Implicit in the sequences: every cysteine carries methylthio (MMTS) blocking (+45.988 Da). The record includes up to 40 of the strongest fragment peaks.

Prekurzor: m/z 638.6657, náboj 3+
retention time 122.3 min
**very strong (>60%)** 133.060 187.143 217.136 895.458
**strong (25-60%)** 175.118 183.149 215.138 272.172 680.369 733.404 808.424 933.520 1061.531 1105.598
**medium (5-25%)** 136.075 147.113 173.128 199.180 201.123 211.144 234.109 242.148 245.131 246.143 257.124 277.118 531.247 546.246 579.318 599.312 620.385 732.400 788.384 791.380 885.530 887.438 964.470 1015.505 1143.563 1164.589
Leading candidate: ISMNYTVPISQTYQIR
Reliability: probable, 90%
Theoretical neutral mass: 1912.9717 Da; Explained intensity: 29%; Protein match: Chromatin structure-remodeling complex protein RSC58 (RSC58, Q07979); Position in protein: 183-198; Neutral mass: 1912.975 Da
Fragment assignments: imm. Y 136.075; a2 173.128; y1 175.118; b2 201.123; y4 579.318; y5 680.369; b7-H2O 791.380; y6 808.424; y7 895.458; y9 1105.598

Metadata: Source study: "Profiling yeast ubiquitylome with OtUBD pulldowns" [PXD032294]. The sample was prepared from Saccharomyces cerevisiae. Sample conditions: material: whole cell lysate, affinity pulldown eluate; medium: YPD; time: mid-exponential phase. Proteins were subjected to digestion with trypsin. Which instrument? Q Exactive.